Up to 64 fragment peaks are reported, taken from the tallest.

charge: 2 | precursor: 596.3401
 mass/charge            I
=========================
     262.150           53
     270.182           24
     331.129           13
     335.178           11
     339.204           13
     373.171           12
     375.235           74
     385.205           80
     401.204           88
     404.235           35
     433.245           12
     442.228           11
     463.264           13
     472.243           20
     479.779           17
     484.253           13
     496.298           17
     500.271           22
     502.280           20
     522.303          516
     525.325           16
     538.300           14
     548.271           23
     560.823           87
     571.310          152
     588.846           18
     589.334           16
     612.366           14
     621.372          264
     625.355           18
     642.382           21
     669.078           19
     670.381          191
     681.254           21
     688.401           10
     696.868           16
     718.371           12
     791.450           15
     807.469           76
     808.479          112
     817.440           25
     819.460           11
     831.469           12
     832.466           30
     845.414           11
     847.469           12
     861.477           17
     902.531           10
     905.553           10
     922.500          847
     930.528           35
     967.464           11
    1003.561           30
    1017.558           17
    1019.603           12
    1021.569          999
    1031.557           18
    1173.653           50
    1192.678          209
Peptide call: AVVDK(cm)VFLSR
Conf.: moderate
Matched peaks: 262.150 -> y2; 270.182 -> b3; 375.235 -> y3; 385.205 -> b4; 401.204 -> internal-VDK(cm); 404.235 -> y6++; 433.245 -> internal-K(cm)VF; 500.271 -> b9-H2O++; 502.280 -> y8-H2O++; 522.303 -> y4; 548.271 -> internal-DK(cm)VF; 560.823 -> y9++; 571.310 -> b5; 621.372 -> y5; 642.382 -> a6; 670.381 -> b6; 807.469 -> y6; 817.440 -> b7; 902.531 -> a8; 922.500 -> y7; 930.528 -> b8; 1003.561 -> y8-H2O; 1017.558 -> b9; 1021.569 -> y8

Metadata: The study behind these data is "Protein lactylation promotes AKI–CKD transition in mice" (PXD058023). The sample derives from Mus musculus. The sample: material: kidney. Proteins were digested with trypsin. Instrument = timsTOF Pro. Peaks come from MaxQuant's processed lists, in which most multiply charged fragments are given as 1+.